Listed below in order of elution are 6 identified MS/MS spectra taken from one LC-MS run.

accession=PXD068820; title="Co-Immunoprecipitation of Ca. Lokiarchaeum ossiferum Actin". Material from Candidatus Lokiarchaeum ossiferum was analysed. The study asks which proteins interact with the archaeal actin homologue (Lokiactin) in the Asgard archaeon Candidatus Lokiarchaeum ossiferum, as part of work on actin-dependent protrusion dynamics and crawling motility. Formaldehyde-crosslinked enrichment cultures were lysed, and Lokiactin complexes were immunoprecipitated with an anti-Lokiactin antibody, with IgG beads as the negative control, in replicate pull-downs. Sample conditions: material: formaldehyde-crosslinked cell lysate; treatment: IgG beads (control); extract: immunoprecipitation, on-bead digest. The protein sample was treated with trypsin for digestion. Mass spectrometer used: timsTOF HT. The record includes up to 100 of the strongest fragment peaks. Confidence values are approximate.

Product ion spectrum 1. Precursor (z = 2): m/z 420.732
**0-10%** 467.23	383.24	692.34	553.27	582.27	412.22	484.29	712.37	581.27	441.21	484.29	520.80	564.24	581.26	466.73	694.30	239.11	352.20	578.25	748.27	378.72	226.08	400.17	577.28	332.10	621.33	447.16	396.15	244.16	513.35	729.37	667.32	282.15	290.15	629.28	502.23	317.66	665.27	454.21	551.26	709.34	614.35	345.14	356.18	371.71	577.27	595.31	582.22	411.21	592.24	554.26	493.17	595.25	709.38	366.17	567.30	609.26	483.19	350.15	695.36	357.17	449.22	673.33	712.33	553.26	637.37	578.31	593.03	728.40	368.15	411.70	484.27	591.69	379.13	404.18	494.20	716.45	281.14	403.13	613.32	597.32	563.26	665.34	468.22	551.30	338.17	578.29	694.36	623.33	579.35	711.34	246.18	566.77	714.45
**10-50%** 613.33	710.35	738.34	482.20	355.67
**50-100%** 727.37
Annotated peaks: y2 (246.18), y3 (383.24), y4 (484.29), y5 (613.33), y6 (727.37), b3 (357.17), b6 (694.36), y6-18 (709.38), y6-17 (710.35), y6-17^2 (355.67), b5-18 (577.28), b5-17 (578.25), p-17^2 (412.22), internal NET (345.14), internal ETH-18 (350.15), internal ETH (368.15), internal ETHV (467.23), internal NETH (482.20)
Possible peptides:
1. INETHVK, probability 99%
Molecular formula: C36H61N11O12 | From protein: Phosphoglucomutase/phosphomannomutase (NEF87_004644, A0ABY6I0Y3)

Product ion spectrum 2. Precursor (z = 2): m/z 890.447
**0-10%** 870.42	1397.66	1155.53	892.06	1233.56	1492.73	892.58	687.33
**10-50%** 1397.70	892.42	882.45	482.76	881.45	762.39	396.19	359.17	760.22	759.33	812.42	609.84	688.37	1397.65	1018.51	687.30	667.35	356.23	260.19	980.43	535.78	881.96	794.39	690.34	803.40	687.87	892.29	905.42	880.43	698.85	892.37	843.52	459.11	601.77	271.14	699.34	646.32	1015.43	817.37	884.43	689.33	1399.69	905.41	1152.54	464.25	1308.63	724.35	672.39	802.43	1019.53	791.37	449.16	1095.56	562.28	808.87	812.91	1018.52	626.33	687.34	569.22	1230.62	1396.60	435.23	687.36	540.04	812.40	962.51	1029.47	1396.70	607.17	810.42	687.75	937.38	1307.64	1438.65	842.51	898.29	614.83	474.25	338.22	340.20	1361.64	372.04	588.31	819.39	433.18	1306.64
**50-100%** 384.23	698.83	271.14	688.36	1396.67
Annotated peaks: y4 (474.25), y5 (588.31), y8 (905.42), y9 (1018.51), y13 (1396.67), y13^2 (698.83), y15^2 (812.40), b3 (271.14), b4 (384.23), b8 (762.39), b10 (962.51), b13 (1306.64), y6-18 (699.34), y14-17 (1492.73), y15-18^2 (803.40), b5-17 (464.25), b16-17^2 (808.87), a4 (356.23), p-18^2 (881.45), y15^2 isotope (812.91), b13 isotope (1307.64)
Possible peptides:
1. GVNIPSGHLSTENPTEK, probability 99%
Molecular formula: C75H122N22O28 | From protein: Pyruvate kinase (NEF87_004534, A0ABY6HXJ5)

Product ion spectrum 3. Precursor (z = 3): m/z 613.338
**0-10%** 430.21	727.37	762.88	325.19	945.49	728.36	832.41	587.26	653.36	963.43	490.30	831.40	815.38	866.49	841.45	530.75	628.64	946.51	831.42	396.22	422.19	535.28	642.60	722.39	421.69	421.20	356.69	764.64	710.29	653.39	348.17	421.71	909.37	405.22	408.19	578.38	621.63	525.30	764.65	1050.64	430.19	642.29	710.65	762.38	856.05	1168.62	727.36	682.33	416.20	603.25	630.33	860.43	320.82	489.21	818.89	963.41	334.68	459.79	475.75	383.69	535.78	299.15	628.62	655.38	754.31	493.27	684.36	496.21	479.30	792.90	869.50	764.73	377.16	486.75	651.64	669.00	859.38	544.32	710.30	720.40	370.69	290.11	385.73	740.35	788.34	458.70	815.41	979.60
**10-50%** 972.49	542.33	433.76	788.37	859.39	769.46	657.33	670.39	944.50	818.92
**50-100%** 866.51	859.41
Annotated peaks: y5 (542.33), y6 (670.39), y7 (769.46), y8 (866.51), y8^2 (433.76), y9 (979.60), y9^2 (490.30), y10 (1050.64), b6 (657.33), b7 (788.37), b8 (859.41), b8^2 (430.21), b9 (972.49), b9^2 (486.75), b10^2 (535.28), b11 (1168.62), y5-17 (525.30), y6-17 (653.36), b8-18^2 (421.20), b8-17^2 (421.69), a8 (831.42), a9 (944.50), internal PVQ (325.19), b8-17^2 isotope (422.19)
Possible peptides:
1. TIRDNGMAIPVQPAINK, probability 90%
Molecular formula: C79H136N24O24S | From protein: H(2):CoB-CoM heterodisulfide,ferredoxin reductase subunit C (NEF87_001641, A0ABY6HPB4)

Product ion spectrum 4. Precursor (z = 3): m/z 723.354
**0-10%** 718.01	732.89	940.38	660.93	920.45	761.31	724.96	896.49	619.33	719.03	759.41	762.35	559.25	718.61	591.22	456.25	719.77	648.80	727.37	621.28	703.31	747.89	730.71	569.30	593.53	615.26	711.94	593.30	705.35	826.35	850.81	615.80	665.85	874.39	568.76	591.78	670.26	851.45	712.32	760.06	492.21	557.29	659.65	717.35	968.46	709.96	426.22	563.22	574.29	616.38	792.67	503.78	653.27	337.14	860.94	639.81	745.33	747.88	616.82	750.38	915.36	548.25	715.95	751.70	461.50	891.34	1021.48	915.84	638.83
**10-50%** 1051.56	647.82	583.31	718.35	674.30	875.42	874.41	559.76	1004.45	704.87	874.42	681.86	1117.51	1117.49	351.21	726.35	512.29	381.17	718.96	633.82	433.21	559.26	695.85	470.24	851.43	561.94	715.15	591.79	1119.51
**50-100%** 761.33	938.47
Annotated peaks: y3 (351.21), y5 (674.30), y6 (761.33), y6^2 (381.17), y7 (874.41), y9 (1117.49), y9^2 (559.26), y10^2 (615.80), b9 (851.43), b9^2 (426.22), b10 (938.47), b11 (1051.56), b12^2 (583.31), b13^2 (647.82), b15^2 (747.88), b10-18 (920.45), b12-18^2 (574.29), b13-18^2 (638.83), b14-17^2 (695.85), p-18^3 (717.35)
Possible peptides:
1. IALHQGSSGSINEISC[Carbamidomethyl]YGFK, probability 90%
Molecular formula: C94H146N26O31S | From protein: Myo-inositol-1-phosphate synthase GAPDH-like domain-containing protein (NEF87_000715, A0ABY6HLP1)

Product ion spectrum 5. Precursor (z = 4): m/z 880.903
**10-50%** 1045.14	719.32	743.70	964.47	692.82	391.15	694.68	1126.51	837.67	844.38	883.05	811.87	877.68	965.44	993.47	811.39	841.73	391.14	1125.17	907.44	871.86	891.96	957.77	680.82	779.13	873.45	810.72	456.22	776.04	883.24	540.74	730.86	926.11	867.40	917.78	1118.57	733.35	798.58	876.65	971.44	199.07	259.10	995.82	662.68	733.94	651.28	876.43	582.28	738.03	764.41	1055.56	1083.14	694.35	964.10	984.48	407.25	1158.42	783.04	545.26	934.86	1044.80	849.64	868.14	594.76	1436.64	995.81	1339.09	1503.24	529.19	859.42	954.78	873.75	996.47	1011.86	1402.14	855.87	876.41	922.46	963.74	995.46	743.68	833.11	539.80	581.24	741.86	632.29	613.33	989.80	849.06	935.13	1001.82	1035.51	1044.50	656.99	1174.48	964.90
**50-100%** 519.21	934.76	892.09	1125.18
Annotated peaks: y3 (391.14), y4 (519.21), y5 (632.29), y6 (719.32), y25^2 (1436.64), b3 (407.25), b6 (764.41), b12^2 (741.86), b17^2 (993.47), b21^3 (810.72), b22^3 (849.06), b23^3 (892.09), b24^3 (934.76), b29^3 (1125.18), y2-18 (259.10), b12-17^2 (733.35), b17-18^2 (984.48), p-18^4 (876.41), p-17^4 (876.65)
Possible peptides:
1. RIHEIDFVDNDKLESSSIEDSDEQSIQNEE, probability 90%
Molecular formula: C145H226N40O62 | From protein: ABC transporter ATP-binding protein (NEF87_000986, A0ABY6HQ73)

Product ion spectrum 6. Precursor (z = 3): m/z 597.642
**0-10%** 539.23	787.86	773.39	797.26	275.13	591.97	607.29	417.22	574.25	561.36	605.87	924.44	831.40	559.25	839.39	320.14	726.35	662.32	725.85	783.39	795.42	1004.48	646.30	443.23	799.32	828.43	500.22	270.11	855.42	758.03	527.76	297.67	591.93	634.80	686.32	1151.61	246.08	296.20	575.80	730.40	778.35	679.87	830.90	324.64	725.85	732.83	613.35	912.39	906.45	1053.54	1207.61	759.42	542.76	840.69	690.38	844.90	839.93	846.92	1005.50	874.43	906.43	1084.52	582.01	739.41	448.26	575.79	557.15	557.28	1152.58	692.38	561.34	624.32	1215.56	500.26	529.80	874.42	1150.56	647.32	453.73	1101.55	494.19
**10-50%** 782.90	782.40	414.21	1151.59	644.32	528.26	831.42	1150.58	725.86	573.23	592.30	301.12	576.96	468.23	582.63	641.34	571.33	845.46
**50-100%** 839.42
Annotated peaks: y4 (448.26), y5 (561.34), y6 (690.38), y8 (906.45), y8^2 (453.73), y9 (1053.54), y10 (1150.58), y10^2 (575.80), y11^2 (644.32), y12^2 (725.85), y13^2 (782.40), y14^2 (839.42), b5 (641.34), b7^2 (443.23), b9 (1101.55), y13-18^2 (773.39), y14-17^2 (830.90), b5-17 (624.32), b9-17 (1084.52), b9-17^2 (542.76), b10-17^2 (607.29), p-17^3 (591.97), y12^2 isotope (726.35), y13^2 isotope (782.90), y14-17^2 isotope (831.40)
Possible peptides:
1. INIYHPFTDELMGIK, probability 99%
Molecular formula: C83H127N19O23S | From protein: Acetate--CoA ligase [ADP-forming] (NEF87_000084, A0ABY6HMT3)